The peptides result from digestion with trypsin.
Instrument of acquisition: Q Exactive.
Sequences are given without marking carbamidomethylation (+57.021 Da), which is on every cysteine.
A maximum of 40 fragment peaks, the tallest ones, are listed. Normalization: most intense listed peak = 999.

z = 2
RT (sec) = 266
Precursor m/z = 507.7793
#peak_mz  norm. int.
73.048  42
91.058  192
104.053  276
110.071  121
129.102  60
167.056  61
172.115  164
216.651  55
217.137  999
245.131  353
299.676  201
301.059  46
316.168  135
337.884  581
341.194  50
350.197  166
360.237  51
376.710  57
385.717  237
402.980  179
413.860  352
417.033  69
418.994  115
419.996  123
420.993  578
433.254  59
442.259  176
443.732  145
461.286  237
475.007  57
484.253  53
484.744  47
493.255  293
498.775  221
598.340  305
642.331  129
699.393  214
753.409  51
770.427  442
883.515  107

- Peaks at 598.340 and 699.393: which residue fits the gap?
  A difference of 101.053 is observed; it matches threonine (T), residue mass 101.048.

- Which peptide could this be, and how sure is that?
  MLATHTGRK
Probability correct: 0.99

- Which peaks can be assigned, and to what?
  104.05: imm. M; 110.07: imm. H; 129.10: y1-H2O; 217.14: a2; 245.13: b2; 299.68: y5^2+; 316.17: b3; 341.19: y6-H2O^2+; 350.20: y6^2+; 360.24: y3; 376.71: y7-H2O^2+; 385.72: y7^2+; 433.25: y8-H2O^2+; 442.26: y8^2+; 461.29: y4; 498.78: precursor-H2O^2+; 598.34: y5; 699.39: y6; 753.41: y7-NH3; 770.43: y7; 883.52: y8